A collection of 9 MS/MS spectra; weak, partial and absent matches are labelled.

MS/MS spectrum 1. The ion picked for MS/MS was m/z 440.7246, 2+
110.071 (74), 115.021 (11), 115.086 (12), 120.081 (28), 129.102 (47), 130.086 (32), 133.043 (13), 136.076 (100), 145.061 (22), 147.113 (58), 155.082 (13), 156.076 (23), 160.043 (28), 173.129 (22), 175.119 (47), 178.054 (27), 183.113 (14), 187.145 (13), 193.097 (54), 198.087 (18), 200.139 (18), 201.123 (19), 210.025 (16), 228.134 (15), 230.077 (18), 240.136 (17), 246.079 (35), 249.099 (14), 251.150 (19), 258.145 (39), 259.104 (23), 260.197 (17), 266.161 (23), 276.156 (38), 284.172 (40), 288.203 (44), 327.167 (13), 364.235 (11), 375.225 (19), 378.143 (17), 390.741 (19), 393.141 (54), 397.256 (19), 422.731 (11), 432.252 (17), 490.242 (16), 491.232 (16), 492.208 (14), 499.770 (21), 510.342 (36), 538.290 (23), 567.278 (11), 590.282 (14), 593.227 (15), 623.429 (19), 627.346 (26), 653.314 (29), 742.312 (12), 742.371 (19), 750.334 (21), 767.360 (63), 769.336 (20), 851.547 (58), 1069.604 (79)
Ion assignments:
147.11,y1
276.16,y2
375.23,y3
538.29,y4
653.31,y5
327.17,y5 2+
767.36,y6
228.13,b2
129.10,y1-H2O
130.09,y1-NH3
258.15,y2-H2O
750.33,y6-NH3
200.14,a2
393.14,internal NDY
492.21,internal NDYV
136.08,imm Y
Proposed peptide: INDYVEK, probable, 95%

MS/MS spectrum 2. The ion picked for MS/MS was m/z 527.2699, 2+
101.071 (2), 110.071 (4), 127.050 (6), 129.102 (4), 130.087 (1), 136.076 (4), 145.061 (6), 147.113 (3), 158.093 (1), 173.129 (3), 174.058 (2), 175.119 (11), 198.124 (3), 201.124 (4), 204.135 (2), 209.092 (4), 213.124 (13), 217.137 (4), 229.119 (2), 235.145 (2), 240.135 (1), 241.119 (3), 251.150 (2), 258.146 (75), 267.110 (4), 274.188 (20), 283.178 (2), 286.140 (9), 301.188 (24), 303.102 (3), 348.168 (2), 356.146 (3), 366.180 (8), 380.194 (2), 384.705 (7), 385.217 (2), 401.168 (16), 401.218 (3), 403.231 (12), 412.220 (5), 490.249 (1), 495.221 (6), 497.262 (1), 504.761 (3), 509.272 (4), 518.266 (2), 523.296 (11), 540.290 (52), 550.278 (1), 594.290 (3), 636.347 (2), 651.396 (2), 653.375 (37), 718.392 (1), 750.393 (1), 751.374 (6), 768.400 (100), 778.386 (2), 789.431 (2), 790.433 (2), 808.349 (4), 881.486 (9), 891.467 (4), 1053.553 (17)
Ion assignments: no assignments
Proposed peptide: unassigned

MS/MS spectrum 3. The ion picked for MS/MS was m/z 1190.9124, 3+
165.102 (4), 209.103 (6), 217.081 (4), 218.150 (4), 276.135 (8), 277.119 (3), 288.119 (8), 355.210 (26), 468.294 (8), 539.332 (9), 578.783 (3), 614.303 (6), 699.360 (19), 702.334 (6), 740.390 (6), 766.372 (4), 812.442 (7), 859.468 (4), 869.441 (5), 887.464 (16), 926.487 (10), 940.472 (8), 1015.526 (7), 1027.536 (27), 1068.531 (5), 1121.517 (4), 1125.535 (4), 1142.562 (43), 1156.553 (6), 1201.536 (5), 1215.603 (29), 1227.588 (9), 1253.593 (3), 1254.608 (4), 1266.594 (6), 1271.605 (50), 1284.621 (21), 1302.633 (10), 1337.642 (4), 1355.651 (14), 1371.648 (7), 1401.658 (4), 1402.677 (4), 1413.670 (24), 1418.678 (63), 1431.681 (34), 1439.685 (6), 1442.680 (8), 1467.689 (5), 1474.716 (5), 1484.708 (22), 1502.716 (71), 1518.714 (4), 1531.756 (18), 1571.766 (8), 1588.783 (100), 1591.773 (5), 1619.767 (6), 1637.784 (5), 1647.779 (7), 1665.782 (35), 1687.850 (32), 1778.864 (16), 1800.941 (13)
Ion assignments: no assignments
Proposed peptide: none found

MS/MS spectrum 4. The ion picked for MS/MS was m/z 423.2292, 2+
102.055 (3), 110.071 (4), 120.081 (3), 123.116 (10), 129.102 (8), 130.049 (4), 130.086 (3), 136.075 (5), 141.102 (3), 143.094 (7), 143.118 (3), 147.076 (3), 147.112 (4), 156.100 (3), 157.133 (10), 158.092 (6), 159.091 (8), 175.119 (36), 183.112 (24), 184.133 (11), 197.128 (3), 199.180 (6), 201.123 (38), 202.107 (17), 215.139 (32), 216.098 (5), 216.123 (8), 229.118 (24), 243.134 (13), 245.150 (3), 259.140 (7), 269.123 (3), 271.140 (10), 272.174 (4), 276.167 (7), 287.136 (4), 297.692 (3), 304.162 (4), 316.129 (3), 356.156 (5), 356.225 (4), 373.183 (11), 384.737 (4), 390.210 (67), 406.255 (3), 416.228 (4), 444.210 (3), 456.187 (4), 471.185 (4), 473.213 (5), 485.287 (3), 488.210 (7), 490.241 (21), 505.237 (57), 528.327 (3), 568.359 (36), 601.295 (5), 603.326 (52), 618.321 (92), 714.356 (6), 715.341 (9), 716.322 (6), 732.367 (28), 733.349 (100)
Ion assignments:
175.12,y1
272.17,y2
490.24,y4
603.33,y5
732.37,y6
243.13,b2
158.09,y1-NH3
473.21,y4-NH3
714.36,y6-H2O
715.34,y6-NH3
215.14,a2
102.06,imm E
Proposed peptide: IEIMSPR, likely, 80%

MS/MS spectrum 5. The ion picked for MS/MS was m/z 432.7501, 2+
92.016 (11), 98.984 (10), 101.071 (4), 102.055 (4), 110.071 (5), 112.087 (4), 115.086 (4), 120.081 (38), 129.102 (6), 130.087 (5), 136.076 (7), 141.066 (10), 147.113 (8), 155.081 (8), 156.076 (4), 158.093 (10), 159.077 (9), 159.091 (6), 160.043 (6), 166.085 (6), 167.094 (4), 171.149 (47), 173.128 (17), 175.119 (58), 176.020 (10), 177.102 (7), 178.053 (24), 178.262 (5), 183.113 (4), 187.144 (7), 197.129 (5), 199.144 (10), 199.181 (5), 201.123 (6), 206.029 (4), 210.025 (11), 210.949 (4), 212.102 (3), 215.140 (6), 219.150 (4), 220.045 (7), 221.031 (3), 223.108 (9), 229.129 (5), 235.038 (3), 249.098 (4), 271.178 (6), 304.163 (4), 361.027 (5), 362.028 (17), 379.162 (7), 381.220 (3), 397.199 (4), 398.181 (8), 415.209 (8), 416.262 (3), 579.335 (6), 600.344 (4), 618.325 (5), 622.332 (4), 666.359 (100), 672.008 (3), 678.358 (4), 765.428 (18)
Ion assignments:
175.12,y1
416.26,y3
666.36,y5
765.43,y6
199.14,b2
158.09,y1-NH3
271.18,y2-NH3
171.15,a2
379.16,internal SYQ
101.07,imm Q
112.09,imm R-NH3
136.08,imm Y
Proposed peptide: VVSYQIR, likely, 80%

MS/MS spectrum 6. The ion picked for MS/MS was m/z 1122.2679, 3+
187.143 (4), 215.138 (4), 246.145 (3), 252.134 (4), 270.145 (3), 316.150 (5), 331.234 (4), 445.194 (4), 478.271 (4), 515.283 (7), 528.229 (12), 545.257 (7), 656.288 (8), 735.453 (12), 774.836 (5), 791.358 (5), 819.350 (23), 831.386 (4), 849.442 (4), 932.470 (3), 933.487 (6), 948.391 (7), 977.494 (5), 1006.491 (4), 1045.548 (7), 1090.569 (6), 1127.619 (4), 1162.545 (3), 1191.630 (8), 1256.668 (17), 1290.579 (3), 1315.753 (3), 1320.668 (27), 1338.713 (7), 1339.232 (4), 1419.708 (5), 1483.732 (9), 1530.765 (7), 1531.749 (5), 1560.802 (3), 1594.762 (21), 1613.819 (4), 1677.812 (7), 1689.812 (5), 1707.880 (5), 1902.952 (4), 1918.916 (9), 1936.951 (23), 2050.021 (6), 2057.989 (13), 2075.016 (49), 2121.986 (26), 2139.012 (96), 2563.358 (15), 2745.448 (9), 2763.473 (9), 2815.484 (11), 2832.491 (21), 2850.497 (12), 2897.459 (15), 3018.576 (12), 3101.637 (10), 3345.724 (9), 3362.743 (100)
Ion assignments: no assignments
Proposed peptide: no reliable match

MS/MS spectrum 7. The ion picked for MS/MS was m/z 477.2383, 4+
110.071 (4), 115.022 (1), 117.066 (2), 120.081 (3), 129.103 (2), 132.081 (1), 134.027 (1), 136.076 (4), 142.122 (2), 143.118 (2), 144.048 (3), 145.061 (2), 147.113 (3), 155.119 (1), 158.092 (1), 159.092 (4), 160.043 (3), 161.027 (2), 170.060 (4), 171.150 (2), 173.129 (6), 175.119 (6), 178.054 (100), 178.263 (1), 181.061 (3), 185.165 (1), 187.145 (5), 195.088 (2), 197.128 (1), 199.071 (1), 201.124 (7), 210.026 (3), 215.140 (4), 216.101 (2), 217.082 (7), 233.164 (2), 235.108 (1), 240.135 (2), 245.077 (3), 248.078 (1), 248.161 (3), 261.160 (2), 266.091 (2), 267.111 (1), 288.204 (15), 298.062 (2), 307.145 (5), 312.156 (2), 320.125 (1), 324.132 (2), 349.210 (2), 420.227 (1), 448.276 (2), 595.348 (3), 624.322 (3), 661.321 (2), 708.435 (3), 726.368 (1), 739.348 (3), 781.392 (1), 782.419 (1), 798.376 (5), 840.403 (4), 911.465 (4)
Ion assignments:
175.12,y1
288.20,y2
661.32,y5
798.38,y6
911.47,y7
781.39,y13 2+
145.06,b2
158.09,y1-NH3
117.07,a2
110.07,imm H
Proposed peptide: SGSIVVEGHELHEEDIR, probable, 90%

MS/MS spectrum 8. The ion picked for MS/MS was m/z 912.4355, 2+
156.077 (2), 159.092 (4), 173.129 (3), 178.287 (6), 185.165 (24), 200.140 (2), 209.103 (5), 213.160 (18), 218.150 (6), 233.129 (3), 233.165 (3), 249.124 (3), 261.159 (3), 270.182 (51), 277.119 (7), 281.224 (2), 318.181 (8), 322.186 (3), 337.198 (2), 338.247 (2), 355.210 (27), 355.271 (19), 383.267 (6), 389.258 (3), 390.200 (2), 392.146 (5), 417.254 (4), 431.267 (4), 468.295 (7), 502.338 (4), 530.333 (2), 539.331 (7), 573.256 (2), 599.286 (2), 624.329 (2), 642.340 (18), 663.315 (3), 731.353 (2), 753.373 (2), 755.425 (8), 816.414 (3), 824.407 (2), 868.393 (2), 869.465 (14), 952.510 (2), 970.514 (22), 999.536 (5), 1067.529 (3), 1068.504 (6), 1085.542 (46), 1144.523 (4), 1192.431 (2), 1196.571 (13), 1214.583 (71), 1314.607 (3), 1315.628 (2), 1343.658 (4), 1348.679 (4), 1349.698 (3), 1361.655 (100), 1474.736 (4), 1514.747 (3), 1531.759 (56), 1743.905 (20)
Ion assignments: no assignments
Proposed peptide: unidentified

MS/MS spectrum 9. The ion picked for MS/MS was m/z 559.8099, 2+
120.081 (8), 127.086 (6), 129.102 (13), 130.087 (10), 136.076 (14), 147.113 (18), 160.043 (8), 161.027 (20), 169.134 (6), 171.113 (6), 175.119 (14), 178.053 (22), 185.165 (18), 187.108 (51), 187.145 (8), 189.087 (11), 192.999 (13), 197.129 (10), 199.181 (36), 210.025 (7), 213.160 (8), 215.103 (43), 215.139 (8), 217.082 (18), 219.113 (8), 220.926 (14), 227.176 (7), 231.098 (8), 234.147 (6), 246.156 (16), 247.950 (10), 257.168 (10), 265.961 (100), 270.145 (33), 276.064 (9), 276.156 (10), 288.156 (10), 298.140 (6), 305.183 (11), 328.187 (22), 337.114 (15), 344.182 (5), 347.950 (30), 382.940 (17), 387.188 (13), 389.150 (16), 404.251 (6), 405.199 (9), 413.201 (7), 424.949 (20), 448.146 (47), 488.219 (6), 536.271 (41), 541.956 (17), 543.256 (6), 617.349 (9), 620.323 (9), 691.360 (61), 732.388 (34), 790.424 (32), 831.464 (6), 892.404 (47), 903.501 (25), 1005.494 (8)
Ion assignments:
147.11,y1
234.15,y2
305.18,y3
404.25,y4
620.32,y6
691.36,y7
790.42,y8
903.50,y9
215.10,b2
328.19,b3
129.10,y1-H2O
130.09,y1-NH3
288.16,y3-NH3
187.11,a2
387.19,internal VATD
Proposed peptide: DVLVATDVASK as its M+1 isotope, probable, 90%

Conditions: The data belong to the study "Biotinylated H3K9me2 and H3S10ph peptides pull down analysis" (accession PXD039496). This one is from Mus musculus. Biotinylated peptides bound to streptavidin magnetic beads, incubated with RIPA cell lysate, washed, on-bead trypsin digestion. The digest was prepared with trypsin. Spectra were acquired on Orbitrap Fusion Lumos. Fragments with a clear isotope pattern were recalculated as singly charged ions.